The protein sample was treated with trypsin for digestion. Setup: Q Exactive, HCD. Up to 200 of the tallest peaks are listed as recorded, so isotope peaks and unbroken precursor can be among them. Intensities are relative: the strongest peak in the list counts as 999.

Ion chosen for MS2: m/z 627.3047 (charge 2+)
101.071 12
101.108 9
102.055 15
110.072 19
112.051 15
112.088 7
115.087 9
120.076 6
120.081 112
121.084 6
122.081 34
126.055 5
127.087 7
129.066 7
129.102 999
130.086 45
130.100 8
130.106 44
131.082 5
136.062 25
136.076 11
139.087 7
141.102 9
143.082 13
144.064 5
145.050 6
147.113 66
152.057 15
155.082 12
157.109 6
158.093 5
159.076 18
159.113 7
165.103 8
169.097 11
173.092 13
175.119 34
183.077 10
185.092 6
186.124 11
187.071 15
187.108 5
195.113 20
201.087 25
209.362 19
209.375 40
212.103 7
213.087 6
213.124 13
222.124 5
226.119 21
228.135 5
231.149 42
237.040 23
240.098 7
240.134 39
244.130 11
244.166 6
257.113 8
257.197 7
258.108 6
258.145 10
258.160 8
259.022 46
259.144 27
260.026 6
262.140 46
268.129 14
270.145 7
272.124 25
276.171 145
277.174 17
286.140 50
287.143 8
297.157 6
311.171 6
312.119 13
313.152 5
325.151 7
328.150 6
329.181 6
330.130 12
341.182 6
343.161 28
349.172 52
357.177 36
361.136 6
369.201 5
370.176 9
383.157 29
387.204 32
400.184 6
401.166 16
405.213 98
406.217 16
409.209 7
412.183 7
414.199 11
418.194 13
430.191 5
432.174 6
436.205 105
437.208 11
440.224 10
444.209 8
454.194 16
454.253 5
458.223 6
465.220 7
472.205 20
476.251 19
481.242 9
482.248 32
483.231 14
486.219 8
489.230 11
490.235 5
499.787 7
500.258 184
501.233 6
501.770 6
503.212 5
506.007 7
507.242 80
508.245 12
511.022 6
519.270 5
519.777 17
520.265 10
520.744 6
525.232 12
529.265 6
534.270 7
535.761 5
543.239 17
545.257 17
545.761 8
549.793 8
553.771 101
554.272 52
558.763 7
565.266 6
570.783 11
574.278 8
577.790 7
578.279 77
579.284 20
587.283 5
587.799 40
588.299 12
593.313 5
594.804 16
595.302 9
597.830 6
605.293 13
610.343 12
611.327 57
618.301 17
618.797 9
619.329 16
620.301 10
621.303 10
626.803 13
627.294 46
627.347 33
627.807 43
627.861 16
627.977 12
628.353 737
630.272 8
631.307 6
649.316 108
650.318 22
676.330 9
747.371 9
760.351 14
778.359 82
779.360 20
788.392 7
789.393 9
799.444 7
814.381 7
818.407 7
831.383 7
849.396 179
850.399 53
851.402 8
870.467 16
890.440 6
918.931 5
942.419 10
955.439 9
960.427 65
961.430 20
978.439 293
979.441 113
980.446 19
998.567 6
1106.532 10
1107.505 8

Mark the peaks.
y1 +K 147.113, y2 +D 262.140, y3 +S 349.172, y4 +S 436.205, y5 +A 507.242, y6 +A 578.279, y7 +A 649.316, y8 +E 778.359, y9 +A 849.396, y10 +E 978.439, y11 +K 1106.532, y11²⁺ 553.771, b2 +FK 276.171, b3 +E 405.213, b4 +A 476.251, b5 +E 605.293, b6 +A 676.330, b7 +A 747.371, b8 +A 818.407, b11 +SSD 1107.505, y1-H2O 129.102, y1-NH3 130.086, y2-H2O 244.130, y4-H2O 418.194, y5-H2O 489.230, y7-H2O 631.307, y8-H2O 760.351, y9-H2O 831.383, y10-H2O 960.427, y11-NH3²⁺ 545.257, b2-H2O 258.160, b2-NH3 259.144, b3-H2O 387.204, b5-H2O 587.283, precursor-H2O²⁺ 618.301, int AA-CO 115.087, int AS-CO 131.082, int AA 143.082, int AS 159.076, int EA-CO 173.092, int EA-H2O 183.077, int EA 201.087, int KE-H2O 240.134, int KE 258.145, int AEA 272.124, int KEA-H2O 311.171, int EAE-H2O 312.119, int KEA 329.181, int EAE 330.130, int AEAA 343.161, int ASSD 361.136, int EAEA 401.166, int KEAE 458.223, imm K 101.108, imm E 102.055, imm F 120.081, imm F iso1 121.084, y1-H2O iso1 130.106, b2 iso1 277.174, b3 iso1 406.217, y4 iso1 437.208, y5-H2O iso1 490.235, y5 iso1 508.245, y11-NH3²⁺ iso1 545.761, y11²⁺ iso1 554.272, y6 iso1 579.284, precursor-H2O²⁺ iso1 618.797, y7 iso1 650.318, y8 iso1 779.360, y9 iso1 850.399, y9 iso2 851.402, y10-H2O iso1 961.430, y10 iso1 979.441, y10 iso2 980.446

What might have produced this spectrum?
FKEAEAAASSDK (secure, 99%)

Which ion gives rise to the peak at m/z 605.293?
m/z 605.293: b5, the first 5 residues (FKEAE), charge 1+.

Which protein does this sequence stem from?
G_PROTEIN_RECEP_F1_2 domain-containing protein (A0A1I8ISF1), residues 39 to 50; it is shared, with other genes numbering 5.

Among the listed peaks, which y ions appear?
y1, y2, y3, y4, y5, y6, y7, y8, y9, y10 and y11.